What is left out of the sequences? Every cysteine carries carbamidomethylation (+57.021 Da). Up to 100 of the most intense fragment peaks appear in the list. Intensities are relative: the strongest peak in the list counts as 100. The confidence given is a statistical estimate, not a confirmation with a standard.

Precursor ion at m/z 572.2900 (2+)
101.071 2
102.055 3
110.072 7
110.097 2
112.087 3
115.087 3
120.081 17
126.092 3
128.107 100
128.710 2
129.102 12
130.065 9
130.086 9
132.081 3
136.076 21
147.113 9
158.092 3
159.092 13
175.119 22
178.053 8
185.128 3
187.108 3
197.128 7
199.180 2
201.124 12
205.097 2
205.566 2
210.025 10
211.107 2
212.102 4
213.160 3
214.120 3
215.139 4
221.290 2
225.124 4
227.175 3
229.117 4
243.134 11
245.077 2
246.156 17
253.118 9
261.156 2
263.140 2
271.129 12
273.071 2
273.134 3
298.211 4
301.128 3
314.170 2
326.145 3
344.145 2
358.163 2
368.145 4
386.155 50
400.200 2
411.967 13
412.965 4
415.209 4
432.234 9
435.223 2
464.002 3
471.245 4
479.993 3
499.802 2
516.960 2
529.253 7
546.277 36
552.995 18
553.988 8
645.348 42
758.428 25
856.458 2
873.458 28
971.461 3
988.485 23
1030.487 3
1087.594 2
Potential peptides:
1. [+42.0106]-LDDLVNWAR (prob. 90%)
Modified residues: acetylation on the N-terminus | Formula: C51H78N14O16 | Calculated mass: 1142.5720 Da | Share of listed intensity explained: 65% | Cleavages seen: 8 of 8 | Protein match: NADH dehydrogenase [ubiquinone] iron-sulfur protein 7, mitochondrial (NDUFS7, O75251) | Position in protein: 67-75 | Taxon: Homo sapiens | Precursor neutral mass: 1142.565 Da
Labelled peaks: 175.119 = y1; 246.156 = y2; 432.234 = y3; 546.277 = y4; 645.348 = y5; 758.428 = y6; 873.458 = y7; 988.485 = y8; 271.129 = b2; 386.155 = b3; 158.092 = y1-NH3; 415.209 = y3-NH3; 529.253 = y4-NH3; 971.461 = y8-NH3; 253.118 = b2-H2O; 368.145 = b3-H2O; 128.107 = a1; 243.134 = a2; 358.163 = a3; 201.124 = int(DL-CO); 213.160 = int(LV); 214.120 = int(VN); 229.117 = int(DL); 273.134 = int(NW-CO); 301.128 = int(NW); 344.145 = int(DDL); 400.200 = int(VNW); 112.087 = imm R-NH3; 159.092 = imm W

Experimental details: The sample was prepared from Homo sapiens. The peptides result from digestion with trypsin. Peptide fragmentation: HCD.